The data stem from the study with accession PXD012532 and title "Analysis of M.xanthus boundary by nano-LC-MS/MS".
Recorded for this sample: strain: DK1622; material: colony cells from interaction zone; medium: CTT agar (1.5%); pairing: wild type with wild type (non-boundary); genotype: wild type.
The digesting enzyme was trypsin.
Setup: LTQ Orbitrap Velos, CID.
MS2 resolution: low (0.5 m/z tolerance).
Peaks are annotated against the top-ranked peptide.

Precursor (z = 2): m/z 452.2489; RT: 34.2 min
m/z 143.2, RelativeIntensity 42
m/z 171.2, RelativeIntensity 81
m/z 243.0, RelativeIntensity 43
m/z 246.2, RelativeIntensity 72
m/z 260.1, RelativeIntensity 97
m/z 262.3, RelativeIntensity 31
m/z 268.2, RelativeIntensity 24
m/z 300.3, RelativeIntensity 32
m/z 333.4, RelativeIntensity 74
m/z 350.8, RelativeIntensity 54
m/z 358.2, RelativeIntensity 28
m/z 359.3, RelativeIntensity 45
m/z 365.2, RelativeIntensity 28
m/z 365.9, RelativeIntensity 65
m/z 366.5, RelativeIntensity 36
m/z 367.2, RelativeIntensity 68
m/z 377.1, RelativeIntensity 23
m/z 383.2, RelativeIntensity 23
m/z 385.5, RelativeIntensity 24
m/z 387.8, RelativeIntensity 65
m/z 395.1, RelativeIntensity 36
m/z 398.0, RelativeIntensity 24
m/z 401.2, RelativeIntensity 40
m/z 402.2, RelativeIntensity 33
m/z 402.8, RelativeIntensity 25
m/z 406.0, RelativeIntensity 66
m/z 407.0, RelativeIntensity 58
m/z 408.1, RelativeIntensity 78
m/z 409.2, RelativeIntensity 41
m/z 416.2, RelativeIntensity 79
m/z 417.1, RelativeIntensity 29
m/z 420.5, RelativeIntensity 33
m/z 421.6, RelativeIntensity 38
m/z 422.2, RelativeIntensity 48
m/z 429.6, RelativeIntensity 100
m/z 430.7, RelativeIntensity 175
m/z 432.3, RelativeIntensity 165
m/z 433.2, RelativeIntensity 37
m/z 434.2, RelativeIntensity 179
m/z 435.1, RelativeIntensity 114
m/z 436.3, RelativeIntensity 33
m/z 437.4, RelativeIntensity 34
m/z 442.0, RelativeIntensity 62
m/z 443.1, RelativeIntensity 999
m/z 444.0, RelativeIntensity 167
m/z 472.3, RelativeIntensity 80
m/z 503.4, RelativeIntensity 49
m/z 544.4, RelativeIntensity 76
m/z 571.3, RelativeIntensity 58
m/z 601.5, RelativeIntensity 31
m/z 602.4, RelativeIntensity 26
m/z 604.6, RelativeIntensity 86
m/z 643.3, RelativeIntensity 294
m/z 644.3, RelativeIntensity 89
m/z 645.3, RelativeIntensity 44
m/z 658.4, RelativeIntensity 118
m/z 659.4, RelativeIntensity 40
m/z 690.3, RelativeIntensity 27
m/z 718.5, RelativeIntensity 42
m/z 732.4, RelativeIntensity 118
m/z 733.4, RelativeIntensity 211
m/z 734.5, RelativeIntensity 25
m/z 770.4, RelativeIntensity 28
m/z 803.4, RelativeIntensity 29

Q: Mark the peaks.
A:
mz,ion
143.2,a2
171.2,b2
246.2,y2
300.3,b3
333.4,y3
383.2,b4-H2O
401.2,b4
432.3,y4
433.2,y4 M+1
443.1,precursor-H2O^2
472.3,b5
503.4,y5
571.3,b6
658.4,b7
659.4,b7 M+1
733.4,y7
734.5,y7 M+1

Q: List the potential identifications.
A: AVETAVSAR
P(correct): 0.99

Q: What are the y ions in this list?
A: y2, y3, y4, y5 and y7.

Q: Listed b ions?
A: b2, b3, b4, b5, b6 and b7.